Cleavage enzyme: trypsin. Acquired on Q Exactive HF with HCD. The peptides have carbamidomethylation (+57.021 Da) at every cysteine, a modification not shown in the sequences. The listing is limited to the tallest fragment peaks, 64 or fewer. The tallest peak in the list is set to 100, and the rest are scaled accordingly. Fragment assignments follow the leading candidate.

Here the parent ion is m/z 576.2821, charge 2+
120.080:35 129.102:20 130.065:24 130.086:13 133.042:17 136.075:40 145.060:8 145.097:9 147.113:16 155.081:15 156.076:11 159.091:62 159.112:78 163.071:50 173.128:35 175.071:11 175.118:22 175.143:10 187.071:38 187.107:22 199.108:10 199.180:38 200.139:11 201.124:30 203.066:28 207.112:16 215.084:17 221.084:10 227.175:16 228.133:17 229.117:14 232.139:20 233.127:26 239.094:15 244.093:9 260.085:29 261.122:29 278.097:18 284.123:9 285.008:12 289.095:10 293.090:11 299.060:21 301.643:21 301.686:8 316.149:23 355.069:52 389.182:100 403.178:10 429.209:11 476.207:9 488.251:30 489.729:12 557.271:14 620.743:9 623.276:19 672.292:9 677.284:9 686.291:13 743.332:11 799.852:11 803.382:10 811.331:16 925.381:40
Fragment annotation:
- 175.118: y1 +R
- 232.139: y2 +G
- 476.207: y4 +EN(deam)
- 623.276: y5 +F
- 811.331: y7 +GM
- 925.381: y8 +N
- 227.175: b2 +IL
- 199.180: a2
- 120.080: immonium F
Match: ILNGMFEN(deam)GR, favoured, 75%